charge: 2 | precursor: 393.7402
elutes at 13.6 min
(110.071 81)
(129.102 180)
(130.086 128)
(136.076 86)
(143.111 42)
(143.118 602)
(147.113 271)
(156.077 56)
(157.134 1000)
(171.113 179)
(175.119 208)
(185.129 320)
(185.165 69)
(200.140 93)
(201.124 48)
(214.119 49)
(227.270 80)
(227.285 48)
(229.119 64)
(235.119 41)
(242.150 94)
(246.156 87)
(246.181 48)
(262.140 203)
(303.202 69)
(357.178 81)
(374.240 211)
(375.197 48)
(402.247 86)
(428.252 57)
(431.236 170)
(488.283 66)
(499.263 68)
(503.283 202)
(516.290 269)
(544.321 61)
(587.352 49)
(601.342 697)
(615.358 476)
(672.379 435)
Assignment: ALVEAGVK (0.99)
Elemental formula: C35H63N9O11; Calculated monoisotopic mass: 785.4647 Da; Precursor mass error: +1.5 ppm; Cleavages seen: 6 of 7; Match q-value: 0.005; Measured neutral mass: 785.466 Da; Order not fixed by the main ion series: A1-L2
What each peak is: [(157.134, "a2"), (185.129, "b2"), (147.113, "y1"), (374.240, "y4"), (503.283, "y5"), (129.102, "y1-H2O"), (130.086, "y1-NH3"), (357.178, "internal-VEAG"), (303.202, "y3"), (246.181, "y2")]

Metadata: Digest: trypsin. For these spectra the fragmentation method was HCD.